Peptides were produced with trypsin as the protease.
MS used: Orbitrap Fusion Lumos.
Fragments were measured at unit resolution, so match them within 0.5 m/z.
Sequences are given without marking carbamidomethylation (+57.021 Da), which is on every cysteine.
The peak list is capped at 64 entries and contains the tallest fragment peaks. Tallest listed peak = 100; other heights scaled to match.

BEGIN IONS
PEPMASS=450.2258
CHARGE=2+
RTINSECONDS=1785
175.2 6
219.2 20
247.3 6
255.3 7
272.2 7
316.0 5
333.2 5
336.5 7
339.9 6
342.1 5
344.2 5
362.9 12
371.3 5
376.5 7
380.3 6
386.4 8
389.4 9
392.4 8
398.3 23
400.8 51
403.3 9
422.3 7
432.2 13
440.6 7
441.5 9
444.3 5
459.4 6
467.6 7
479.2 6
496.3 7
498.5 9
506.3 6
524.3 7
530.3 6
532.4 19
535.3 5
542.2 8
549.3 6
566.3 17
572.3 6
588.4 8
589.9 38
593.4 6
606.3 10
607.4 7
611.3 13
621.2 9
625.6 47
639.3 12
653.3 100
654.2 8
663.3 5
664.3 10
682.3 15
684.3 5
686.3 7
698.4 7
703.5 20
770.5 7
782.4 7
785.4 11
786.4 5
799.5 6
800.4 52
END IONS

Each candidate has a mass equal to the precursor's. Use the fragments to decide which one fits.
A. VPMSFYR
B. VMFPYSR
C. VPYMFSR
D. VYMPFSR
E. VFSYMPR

VFSYMPR, option E.

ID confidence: almost certain
Matched peaks: 175.2 y1; 219.2 a2; 247.3 b2; 272.2 y2; 400.8 y6++; 403.3 y3; 441.5 p-H2O++; 479.2 b4-H2O; 549.3 y4-NH3; 566.3 y4; 653.3 y5; 654.2 y5 isotope; 782.4 y6-H2O; 800.4 y6